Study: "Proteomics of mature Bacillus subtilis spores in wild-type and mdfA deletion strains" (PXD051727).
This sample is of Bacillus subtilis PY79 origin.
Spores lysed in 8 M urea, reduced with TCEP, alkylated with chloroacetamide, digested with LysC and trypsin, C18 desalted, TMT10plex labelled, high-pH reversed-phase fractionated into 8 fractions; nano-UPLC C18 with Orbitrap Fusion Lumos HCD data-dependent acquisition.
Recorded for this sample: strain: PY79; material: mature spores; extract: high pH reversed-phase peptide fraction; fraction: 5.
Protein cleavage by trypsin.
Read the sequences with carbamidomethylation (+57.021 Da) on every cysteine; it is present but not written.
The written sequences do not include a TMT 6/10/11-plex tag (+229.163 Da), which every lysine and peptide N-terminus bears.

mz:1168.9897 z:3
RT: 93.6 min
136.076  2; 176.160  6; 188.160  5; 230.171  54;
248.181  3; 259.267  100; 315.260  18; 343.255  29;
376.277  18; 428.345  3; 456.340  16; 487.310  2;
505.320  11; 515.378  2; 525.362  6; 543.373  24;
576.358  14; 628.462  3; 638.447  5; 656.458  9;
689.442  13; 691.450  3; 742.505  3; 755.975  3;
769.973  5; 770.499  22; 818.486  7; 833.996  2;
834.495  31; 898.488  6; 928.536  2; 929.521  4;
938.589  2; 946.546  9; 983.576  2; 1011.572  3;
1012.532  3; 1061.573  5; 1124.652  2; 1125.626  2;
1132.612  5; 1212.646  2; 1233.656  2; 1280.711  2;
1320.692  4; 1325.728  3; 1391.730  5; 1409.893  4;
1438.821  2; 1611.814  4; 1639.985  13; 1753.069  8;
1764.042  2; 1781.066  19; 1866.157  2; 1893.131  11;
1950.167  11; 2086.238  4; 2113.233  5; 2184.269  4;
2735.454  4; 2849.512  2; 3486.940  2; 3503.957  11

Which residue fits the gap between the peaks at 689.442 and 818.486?
The spacing of 129.044 matches glutamate (E), whose residue mass is 129.043.

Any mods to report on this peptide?
No.

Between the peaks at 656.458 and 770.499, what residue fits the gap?
The gap amounts to 114.041; the matching residue is asparagine (N) at residue mass 114.043.

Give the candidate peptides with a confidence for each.
IISINPANKEEIIGYASTADQELAEK (confidence 99%)

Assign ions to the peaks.
136.076 → immonium Y
230.171 → tag ion
315.260 → a1
343.255 → b1
376.277 → y1
428.345 → a2
456.340 → b2
487.310 → y2-18
505.320 → y2
515.378 → a3
525.362 → b3-18
543.373 → b3
576.358 → y3
628.462 → a4
638.447 → b4-18
656.458 → b4
689.442 → y4
742.505 → a5
769.973 → b10^2+
770.499 → b5
818.486 → y5
834.495 → b11^2+
898.488 → internal-PANKEE
928.536 → y6-18
929.521 → y6-17
938.589 → b7
946.546 → y6
1061.573 → y7
1132.612 → y8
1233.656 → y9
1320.692 → y10
1391.730 → y11
1409.893 → b9
1611.814 → y13
1753.069 → a12
1764.042 → b12-17
1781.066 → b12
2735.454 → y21
2849.512 → y22

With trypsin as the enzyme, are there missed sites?
n = 1; after K9.